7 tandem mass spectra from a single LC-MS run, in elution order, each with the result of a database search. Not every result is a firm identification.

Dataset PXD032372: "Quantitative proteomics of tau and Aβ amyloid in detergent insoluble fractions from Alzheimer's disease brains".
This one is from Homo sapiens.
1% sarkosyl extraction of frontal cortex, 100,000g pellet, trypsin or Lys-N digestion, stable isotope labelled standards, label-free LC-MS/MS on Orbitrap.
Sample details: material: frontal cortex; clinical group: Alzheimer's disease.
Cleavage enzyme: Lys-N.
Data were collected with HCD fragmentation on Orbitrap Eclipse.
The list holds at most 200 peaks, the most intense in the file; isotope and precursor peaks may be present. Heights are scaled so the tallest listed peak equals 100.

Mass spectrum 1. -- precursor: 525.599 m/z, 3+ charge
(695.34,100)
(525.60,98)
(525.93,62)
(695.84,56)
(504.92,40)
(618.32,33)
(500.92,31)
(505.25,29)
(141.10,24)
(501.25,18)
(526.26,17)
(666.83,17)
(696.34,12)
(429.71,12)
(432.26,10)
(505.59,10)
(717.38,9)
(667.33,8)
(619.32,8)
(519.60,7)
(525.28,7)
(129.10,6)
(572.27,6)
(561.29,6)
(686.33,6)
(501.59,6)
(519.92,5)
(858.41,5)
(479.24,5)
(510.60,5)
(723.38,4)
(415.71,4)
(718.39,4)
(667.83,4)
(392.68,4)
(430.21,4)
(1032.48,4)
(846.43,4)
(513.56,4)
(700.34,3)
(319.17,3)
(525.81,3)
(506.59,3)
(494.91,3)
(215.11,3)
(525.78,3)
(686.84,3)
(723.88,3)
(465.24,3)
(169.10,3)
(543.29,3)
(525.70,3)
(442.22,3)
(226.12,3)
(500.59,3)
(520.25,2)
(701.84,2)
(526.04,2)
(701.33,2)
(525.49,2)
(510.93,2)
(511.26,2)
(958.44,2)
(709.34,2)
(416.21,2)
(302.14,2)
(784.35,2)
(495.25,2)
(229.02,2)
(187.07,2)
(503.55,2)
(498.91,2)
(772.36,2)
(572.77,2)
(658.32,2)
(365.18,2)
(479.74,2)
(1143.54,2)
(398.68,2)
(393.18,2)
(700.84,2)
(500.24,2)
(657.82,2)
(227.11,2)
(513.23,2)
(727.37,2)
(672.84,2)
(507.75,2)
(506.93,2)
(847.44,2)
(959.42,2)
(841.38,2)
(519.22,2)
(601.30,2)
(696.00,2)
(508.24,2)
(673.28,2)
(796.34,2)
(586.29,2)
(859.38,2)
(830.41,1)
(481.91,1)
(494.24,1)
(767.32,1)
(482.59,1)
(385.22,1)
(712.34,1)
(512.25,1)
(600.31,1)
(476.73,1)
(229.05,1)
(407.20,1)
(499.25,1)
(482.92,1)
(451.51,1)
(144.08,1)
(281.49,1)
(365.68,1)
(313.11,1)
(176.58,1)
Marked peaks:
y3+	319.17
y4+	432.26
y5+	561.29
y6+	618.32
y7+	717.38
y8+	846.43
y10+	1032.48
y13++	666.83
y14++	695.34
b6+	600.31
b7++	365.18
b8+	858.41
b8++	429.71
b9++	479.24
b10++	507.75
b11+	1143.54
b11++	572.27
y2-NH3+	215.11
y3-NH3+	302.14
y5-H2O+	543.29
y6-NH3+	601.30
y9-NH3+	958.44
y10-NH3++	508.24
y11-NH3++	586.29
y13-H2O++	657.82
y13-NH3++	658.32
y14-H2O++	686.33
b2-NH3+	226.12
b7-NH3+	712.34
b8-NH3+	841.38
a8+	830.41
precursor-H2O+++	519.60
precursor-NH3+++	519.92
precursor+++	525.60
internal GE	187.07
b8++ isotope	430.21
b9++ isotope	479.74
b11++ isotope	572.77
y6+ isotope	619.32
y13++ isotope	667.33
y13++ 2nd isotope	667.83
y14-H2O++ isotope	686.84
y14++ isotope	695.84
y14++ 2nd isotope	696.34
y7+ isotope	718.39
y8+ isotope	847.44
Best match: (cam)-KGGSRGEEVGELSRG [low] / K(cam)GGSRGEEVGELSRG [very low] / KGGSRGE(cam)EVGELSRG [very low]
These differ only in where the modification sits.

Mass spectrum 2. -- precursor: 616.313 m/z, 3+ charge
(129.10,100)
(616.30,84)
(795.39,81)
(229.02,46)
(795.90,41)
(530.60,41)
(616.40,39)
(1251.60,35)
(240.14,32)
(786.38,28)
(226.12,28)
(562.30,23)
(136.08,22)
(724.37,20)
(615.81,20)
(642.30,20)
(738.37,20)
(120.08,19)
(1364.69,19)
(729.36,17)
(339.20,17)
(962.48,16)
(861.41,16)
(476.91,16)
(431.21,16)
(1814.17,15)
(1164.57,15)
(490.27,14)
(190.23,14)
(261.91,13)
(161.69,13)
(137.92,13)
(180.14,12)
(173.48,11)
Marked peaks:
y6+	724.37
y7+	861.41
y7++	431.21
y8+	962.48
y10+	1164.57
y11+	1251.60
y12+	1364.69
y14++	795.39
b10++	562.30
y13-NH3++	738.37
y14-H2O++	786.38
b2-H2O+	240.14
internal PQ	226.12
internal PQI	339.20
immonium Y	136.08
y14++ isotope	795.90
Best match: KEPQISTTTHYN(deam)RIGT [moderate]

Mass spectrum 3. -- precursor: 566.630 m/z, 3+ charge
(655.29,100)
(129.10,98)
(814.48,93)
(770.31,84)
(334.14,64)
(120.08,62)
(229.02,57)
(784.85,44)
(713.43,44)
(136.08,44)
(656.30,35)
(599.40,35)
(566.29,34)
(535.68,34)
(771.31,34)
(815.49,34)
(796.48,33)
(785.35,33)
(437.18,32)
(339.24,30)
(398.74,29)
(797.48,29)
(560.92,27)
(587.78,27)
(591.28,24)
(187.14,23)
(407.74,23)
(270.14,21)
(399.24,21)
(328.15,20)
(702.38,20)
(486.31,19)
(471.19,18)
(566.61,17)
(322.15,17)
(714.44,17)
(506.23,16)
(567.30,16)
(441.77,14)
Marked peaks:
y3+	334.14
y4+	471.19
y6+	655.29
y6++	328.15
y7+	770.31
b3+	339.24
b4+	486.31
b5+	599.40
b6+	713.43
b7+	814.48
b7++	407.74
y3-CH4SO+	270.14
y6-CH4SO+	591.28
b7-H2O+	796.48
b7-H2O++	398.74
internal PSH	322.15
internal DPSH	437.18
immonium F	120.08
b7-H2O++ isotope	399.24
y6+ isotope	656.30
b6+ isotope	714.44
y7+ isotope	771.31
b7-H2O+ isotope	797.48
b7+ isotope	815.49
Best match: KPIFLNTIDPSHPM(ox)A via the M+1 peak [very high]
Elemental formula: C77H121N19O22S

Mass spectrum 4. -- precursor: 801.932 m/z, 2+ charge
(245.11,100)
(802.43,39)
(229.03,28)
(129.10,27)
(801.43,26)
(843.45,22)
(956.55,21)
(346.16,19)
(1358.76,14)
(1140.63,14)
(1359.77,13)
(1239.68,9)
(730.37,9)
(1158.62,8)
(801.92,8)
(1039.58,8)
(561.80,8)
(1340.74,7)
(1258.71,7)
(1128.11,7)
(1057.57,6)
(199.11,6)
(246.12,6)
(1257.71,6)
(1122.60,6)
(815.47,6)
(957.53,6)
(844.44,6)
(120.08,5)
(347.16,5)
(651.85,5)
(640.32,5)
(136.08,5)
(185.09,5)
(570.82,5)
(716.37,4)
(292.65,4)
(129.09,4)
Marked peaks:
y2+	245.11
y3+	346.16
b7+	730.37
b8+	843.45
b9+	956.55
b10+	1057.57
b11+	1158.62
b12+	1257.71
b13+	1358.76
b10-H2O+	1039.58
b11-H2O+	1140.63
b11-H2O++	570.82
b12-H2O+	1239.68
b13-H2O+	1340.74
a8+	815.47
internal TP	199.11
y2+ isotope	246.12
y3+ isotope	347.16
b12+ isotope	1258.71
b13+ isotope	1359.77
Best match: KGISQTN(deam)LITTVTPE [moderate] / KGISQ(deam)TNLITTVTPE [very low]
These differ only in where the modification sits.

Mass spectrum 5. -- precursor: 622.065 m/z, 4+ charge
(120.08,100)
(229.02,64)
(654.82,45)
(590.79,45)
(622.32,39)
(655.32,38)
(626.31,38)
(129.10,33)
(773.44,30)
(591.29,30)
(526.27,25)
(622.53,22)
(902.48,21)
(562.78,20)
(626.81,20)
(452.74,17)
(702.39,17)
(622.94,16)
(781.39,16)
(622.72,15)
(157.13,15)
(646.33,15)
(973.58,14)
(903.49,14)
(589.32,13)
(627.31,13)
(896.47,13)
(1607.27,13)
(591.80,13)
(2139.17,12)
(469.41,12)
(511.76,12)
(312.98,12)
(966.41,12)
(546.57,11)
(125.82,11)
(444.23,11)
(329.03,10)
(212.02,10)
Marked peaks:
y5+	589.32
y7+	773.44
y8+	902.48
b8++	452.74
b9++	526.27
b10++	590.79
b11++	654.82
y1-H2O+	129.10
immonium F	120.08
b10++ isotope	591.29
b10++ 2nd isotope	591.80
b11++ isotope	655.32
y8+ isotope	903.49
Best match: GKSC(cam)RTITFEQFQEALEELAK [high]
Elemental formula: C108H173N29O36S

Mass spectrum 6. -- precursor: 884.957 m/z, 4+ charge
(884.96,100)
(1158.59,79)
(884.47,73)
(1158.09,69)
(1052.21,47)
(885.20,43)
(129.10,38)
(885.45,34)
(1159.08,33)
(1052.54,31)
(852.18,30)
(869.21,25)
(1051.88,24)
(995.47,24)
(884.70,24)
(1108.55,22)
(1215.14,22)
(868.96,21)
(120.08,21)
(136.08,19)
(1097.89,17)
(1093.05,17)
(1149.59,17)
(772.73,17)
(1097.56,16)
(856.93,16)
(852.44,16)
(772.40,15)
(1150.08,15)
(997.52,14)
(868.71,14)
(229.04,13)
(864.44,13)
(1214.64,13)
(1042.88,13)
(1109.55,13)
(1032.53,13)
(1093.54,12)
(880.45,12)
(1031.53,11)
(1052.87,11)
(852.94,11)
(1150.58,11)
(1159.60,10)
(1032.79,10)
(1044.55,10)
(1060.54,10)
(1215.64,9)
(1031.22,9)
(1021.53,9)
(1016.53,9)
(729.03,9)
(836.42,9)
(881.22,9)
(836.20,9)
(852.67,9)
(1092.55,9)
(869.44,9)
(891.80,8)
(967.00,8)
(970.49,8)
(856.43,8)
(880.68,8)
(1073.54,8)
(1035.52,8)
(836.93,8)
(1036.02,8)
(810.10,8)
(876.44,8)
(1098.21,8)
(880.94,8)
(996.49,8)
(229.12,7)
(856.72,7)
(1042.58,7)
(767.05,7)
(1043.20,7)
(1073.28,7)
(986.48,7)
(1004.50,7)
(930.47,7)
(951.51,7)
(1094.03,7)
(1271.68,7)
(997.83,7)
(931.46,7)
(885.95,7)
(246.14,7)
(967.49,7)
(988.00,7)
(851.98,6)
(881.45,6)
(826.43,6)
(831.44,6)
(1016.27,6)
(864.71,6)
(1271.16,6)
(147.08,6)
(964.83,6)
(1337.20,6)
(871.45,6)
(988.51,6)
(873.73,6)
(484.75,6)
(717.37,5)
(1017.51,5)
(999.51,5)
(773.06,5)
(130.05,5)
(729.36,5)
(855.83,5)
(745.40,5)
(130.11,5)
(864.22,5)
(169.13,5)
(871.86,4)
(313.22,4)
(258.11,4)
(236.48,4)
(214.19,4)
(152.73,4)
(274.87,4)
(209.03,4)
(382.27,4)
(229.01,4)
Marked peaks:
y2+	246.14
y18++	1031.53
y21++	1158.09
y21+++	772.40
y22++	1214.64
y22+++	810.10
y23++	1271.16
b3+	313.22
b6+	717.37
b7+	864.44
b8+	995.47
b9+	1108.55
b20+++	745.40
b27+++	997.52
b28+++	1051.88
b29+++	1097.56
y2-NH3+	229.12
y21-NH3++	1149.59
b16-H2O++	856.93
b17-H2O++	930.47
b19-NH3++	1073.54
b24-H2O++	1337.20
a2+	214.19
precursor-CH4SO++++	868.71
precursor-NH3++++	880.45
precursor++++	884.70
internal GAE	258.11
immonium F	120.08
immonium Y	136.08
y21+++ isotope	772.73
precursor-CH4SO++++ isotope	868.96
precursor-CH4SO++++ 2nd isotope	869.21
precursor++++ isotope	884.96
b28+++ isotope	1052.21
b28+++ 2nd isotope	1052.54
b28+++ 3rd isotope	1052.87
b29+++ isotope	1097.89
b9+ isotope	1109.55
y21++ isotope	1158.59
y21++ 2nd isotope	1159.08
y22++ isotope	1215.14
y22++ 2nd isotope	1215.64
Best match: KLAM(ox)QEFMILPVGAANFREAMRIGAEVYHNL via the M+1 peak [high]
Elemental formula: C158H251N43O43S3

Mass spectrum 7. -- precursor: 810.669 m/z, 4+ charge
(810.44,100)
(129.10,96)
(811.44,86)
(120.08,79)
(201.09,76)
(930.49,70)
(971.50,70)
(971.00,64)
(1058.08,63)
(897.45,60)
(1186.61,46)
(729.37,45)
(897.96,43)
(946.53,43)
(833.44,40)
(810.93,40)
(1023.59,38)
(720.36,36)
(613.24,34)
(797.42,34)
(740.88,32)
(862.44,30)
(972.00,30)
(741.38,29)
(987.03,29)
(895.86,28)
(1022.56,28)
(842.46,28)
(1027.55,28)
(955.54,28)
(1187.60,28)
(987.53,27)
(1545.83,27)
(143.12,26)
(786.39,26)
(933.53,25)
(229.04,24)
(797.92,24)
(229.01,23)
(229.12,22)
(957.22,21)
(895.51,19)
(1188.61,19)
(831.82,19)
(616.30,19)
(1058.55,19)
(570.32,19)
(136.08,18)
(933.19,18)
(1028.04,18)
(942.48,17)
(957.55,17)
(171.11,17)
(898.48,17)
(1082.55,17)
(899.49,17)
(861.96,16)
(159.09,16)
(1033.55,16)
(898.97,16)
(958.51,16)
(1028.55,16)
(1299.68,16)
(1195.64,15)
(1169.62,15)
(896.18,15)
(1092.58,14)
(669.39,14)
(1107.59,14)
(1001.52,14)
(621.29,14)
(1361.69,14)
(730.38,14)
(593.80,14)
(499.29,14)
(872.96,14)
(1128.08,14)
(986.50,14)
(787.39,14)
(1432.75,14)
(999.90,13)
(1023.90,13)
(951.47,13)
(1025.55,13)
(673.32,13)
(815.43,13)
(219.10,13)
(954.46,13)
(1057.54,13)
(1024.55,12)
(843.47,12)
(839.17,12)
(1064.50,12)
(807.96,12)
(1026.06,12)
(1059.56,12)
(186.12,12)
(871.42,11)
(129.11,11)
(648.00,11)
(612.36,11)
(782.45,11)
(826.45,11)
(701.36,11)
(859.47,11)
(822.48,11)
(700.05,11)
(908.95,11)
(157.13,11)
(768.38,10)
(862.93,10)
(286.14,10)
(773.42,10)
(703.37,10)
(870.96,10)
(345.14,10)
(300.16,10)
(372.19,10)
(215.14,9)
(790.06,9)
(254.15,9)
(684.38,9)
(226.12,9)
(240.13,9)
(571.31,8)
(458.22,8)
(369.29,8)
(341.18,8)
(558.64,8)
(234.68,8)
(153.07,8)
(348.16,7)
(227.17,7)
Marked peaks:
y5+	613.24
y8+	954.46
y9+	1082.55
y10+	1195.64
y13++	740.88
y14++	797.42
y15++	861.96
y16++	897.45
y17++	971.00
y18++	1027.55
b6+	616.30
b7+	729.37
b8+	842.46
b10+	986.50
b11+	1057.54
b12+	1186.61
b12++	593.80
b13+	1299.68
y12-H2O++	703.37
b2-H2O+	240.13
internal GEV	286.14
internal ELG	300.16
internal SGAE	345.14
internal FAE	348.16
immonium F	120.08
b7+ isotope	730.38
y13++ isotope	741.38
y14++ isotope	797.92
b8+ isotope	843.47
y16++ isotope	897.96
y17++ isotope	971.50
y17++ 2nd isotope	972.00
y18++ isotope	1028.04
y18++ 2nd isotope	1028.55
Best match: KESGDVLLSGAEIFAELGEVIKGVK(cam)PAHC(cam)E [moderate] / KESGDVLLSGAEIFAELGEVIK(cam)GVKPAHC(cam)E [very low]
These differ only in where the modification sits.